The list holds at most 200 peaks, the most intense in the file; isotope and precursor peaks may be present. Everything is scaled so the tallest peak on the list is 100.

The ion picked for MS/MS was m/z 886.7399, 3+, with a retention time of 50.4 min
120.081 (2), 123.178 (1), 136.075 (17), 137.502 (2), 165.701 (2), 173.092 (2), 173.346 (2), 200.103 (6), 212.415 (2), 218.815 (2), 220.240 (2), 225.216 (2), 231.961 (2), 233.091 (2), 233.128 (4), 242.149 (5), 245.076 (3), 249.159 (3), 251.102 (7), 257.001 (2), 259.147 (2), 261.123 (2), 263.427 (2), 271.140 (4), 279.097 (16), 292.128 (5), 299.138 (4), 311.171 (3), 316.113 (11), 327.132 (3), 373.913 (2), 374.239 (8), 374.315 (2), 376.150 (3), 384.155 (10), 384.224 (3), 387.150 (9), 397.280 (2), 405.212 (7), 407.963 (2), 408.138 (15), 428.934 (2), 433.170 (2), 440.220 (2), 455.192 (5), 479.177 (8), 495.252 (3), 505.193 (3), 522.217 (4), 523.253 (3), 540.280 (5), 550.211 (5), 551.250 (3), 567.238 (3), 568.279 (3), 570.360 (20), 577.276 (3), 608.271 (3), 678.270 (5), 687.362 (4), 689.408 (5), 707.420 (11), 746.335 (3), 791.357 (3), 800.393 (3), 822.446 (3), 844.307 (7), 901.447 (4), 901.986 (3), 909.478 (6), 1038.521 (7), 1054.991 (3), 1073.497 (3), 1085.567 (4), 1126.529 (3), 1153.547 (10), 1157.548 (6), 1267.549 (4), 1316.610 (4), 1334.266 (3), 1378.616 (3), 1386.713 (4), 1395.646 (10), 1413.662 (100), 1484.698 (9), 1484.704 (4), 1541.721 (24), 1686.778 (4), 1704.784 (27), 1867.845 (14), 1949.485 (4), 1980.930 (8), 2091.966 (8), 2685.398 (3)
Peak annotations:
mz,ion
136.075,immonium Y
200.103,internal AQ
233.128,internal PY-CO
242.149,internal QL
245.076,internal DE
251.102,a2
261.123,internal PY
271.140,internal AAQ
279.097,b2
292.128,internal YGA
299.138,internal YY-CO
311.171,internal PVN
316.113,internal DEA
327.132,internal YY
374.239,y3
376.150,internal PYD
384.155,internal YYG
384.224,internal AAQL
387.150,internal DEAA
405.212,internal QLY
408.138,b3
440.220,internal LYY
455.192,internal YYGA
479.177,b4
505.193,internal PYDE
522.217,a5
550.211,b5
568.279,internal QLYY
570.360,y5
577.276,y10++
678.270,b6
707.420,y6
791.357,b7
822.446,y7
909.478,y8
1038.521,y9
1054.991,y18++
1153.547,y10
1316.610,y11
1395.646,y12-H2O
1413.662,y12
1484.704,y13
1541.721,y14
1686.778,y15-H2O
1704.784,y15
1867.845,y16
1980.930,y17
2091.966,y18-NH3
Rank 1: YDEAAQLYYGAPYDESDHPVNLK
Confidence in the match: 0.99
Elemental formula: C120H168N28O41; Monoisotopic mass: 2657.1922 Da; Precursor mass error: +2.1 ppm; Matched intensity: 76%; Cleavages seen: 18 of 22; Protein's organism: Staphylococcus aureus; Measured neutral mass: 2657.198 Da; Residues the ladder does not order: Y1-D2, P19-V20, N21-K23

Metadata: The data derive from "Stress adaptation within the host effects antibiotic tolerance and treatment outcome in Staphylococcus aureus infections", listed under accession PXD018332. Species: Staphylococcus aureus. Experimental condition: extract: insoluble protein fraction, trypsin digest. Peptides were generated by digestion with trypsin. Acquisition was done on Q Exactive.